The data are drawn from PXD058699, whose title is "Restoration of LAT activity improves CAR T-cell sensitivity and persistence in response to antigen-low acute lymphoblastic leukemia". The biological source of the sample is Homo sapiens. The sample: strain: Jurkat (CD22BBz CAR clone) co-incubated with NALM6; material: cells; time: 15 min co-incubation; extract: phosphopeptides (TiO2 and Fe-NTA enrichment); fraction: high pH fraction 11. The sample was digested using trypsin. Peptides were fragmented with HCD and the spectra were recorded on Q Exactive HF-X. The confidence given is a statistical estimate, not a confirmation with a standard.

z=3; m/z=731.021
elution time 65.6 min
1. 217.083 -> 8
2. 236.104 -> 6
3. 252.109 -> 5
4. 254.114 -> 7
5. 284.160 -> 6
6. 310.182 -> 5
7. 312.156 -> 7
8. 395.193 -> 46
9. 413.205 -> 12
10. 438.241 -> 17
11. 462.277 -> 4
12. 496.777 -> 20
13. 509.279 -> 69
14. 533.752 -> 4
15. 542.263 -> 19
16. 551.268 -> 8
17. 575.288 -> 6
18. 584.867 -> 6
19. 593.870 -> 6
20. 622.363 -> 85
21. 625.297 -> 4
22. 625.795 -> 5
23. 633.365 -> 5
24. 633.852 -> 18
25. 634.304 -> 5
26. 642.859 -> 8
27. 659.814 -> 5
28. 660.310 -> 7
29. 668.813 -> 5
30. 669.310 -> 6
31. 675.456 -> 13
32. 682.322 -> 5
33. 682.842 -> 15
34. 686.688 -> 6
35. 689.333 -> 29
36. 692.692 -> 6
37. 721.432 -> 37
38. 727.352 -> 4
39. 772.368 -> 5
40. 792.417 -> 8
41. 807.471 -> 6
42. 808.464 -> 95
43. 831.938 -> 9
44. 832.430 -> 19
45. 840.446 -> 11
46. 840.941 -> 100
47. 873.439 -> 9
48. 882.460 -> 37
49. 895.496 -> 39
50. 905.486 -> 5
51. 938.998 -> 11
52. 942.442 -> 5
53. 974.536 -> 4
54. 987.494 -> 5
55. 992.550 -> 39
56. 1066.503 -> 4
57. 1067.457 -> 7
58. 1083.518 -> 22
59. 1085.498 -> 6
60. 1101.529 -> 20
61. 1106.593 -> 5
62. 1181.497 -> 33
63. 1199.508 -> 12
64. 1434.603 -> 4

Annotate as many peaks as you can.
310.182 -> y(2); 438.241 -> y(3); 509.279 -> y(4); 622.363 -> y(5); 721.432 -> y(6); 808.464 -> y(7); 895.496 -> y(8); 992.550 -> y(9); 496.777 -> y(9)^2; 1106.593 -> y(10); 682.842 -> y(12)^2; 792.417 -> y(14)^2; 840.941 -> y(15)^2; 217.083 -> b(2); 1199.508 -> b(10); 974.536 -> y(9)-H2O; 831.938 -> y(15)-H2O^2; 832.430 -> y(15)-NH3^2; 882.460 -> y(16)-H3PO4^2; 938.998 -> y(17)-H3PO4^2; 312.156 -> b(3)-H2O; 413.205 -> b(4)-H3PO4; 987.494 -> b(9)-H3PO4; 1067.457 -> b(9)-H2O; 1101.529 -> b(10)-H3PO4; 1181.497 -> b(10)-H2O; 551.268 -> b(10)-H3PO4^2; 575.288 -> internal PGR[+6.0201]EE; 689.333 -> internal PGR[+6.0201]EEN

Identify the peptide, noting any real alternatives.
{"ESLT[+79.9663]PGR[+6.0201]EENPSSVLAQER[+6.0201]": "99%"}

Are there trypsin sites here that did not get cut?
None were missed.

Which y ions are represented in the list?
y2, y3, y4, y5, y6, y7, y8, y9, y10, y12, y14 and y15.

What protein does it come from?
Glucocorticoid receptor (NR3C1, P04150), residues 5 to 23.